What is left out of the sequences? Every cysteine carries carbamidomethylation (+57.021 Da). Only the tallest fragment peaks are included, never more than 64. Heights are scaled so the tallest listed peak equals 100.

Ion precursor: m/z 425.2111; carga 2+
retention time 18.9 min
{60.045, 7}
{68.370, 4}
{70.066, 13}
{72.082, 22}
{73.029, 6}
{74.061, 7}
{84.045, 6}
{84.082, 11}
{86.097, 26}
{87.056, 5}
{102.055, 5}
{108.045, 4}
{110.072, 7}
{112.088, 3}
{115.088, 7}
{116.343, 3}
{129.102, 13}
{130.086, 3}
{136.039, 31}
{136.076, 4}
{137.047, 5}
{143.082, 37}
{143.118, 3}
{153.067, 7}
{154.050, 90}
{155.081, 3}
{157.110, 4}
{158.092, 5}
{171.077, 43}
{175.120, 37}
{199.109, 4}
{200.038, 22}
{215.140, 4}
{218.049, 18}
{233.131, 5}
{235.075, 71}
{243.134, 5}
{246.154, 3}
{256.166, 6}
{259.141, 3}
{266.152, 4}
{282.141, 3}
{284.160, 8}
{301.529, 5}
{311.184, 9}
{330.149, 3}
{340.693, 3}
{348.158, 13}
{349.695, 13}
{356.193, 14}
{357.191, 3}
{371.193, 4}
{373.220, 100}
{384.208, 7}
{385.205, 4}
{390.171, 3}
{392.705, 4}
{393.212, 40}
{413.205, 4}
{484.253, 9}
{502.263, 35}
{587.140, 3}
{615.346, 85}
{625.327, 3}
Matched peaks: y(1) +R 175.120; y(3) +PT 373.220; y(4) +E 502.263; y(5) +L 615.346; b(2) +SM[Oxidation] 235.075; b(3) +L 348.158; y(1)-H2O 157.110; y(1)-NH3 158.092; y(2)-NH3 259.141; y(3)-NH3 356.193; y(4)-H2O 484.253; b(2)-CH4SO 171.077; b(3)-CH4SO 284.160; b(3)-H2O 330.149; b(4)-CH4SO 413.205; a(1) 60.045; parent-CH4SO 2+ 393.212; PT internal 199.109; LE-CO internal 215.140; LE internal 243.134; M[Oxidation]LE internal 390.171; imm. P 70.066; imm. T 74.061; imm. E-H2O 84.045; imm. L/I 86.097; imm. E 102.055; imm. R-NH3 112.088
Peptide call: SM[Oxidation]LEPTR
Reliability: near certain, 99%
Alternative assignments: none found
Modifications: oxidation on M2
Explained intensity: 59%
Cleavages seen: 4 of 6
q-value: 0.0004
Neutral mass: 848.408 Da
Order taken from the database: S1-M2, P5-T6

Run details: The biological material was derived from Streptomyces peucetius subsp. caesius. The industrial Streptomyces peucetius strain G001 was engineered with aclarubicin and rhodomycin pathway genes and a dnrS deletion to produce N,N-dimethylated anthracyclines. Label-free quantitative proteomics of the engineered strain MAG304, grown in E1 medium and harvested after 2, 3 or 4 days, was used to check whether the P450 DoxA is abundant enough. Digested with trypsin. For these measurements the instrument was Q Exactive HF and fragmentation was done by HCD.